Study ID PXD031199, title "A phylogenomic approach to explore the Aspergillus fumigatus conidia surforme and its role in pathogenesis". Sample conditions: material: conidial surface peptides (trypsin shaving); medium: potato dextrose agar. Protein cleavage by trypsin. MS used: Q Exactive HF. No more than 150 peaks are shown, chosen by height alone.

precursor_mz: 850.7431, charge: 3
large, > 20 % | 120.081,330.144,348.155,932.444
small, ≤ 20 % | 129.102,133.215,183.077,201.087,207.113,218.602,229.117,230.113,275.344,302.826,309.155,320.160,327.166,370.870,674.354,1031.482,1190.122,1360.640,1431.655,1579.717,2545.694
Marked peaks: 674.354: y6, 932.444: y8 +EE, 1360.640: y12, 1431.655: y13 +A, 201.087: b2 +(ac)-AS, 348.155: b3 +F, 1031.482: b19^2+, 183.077: b2-18, 330.144: b3-18, 320.160: a3, 229.117: internal VE, 230.113: internal TQ, 309.155: internal PTQ-18, 327.166: internal PTQ, 120.081: immonium F
Rank 1: (ac)-ASFANPTQIFADDVVEEKGENAR
Conf.: 90%
Runners-up: none
Formula: C110H168N30O40; Theoretical neutral mass: 2549.2034 Da; Error: +1.6 ppm; Explained intensity: 74%; Backbone bonds with an ion: 7 of 22; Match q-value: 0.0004; Neutral mass: 2549.207 Da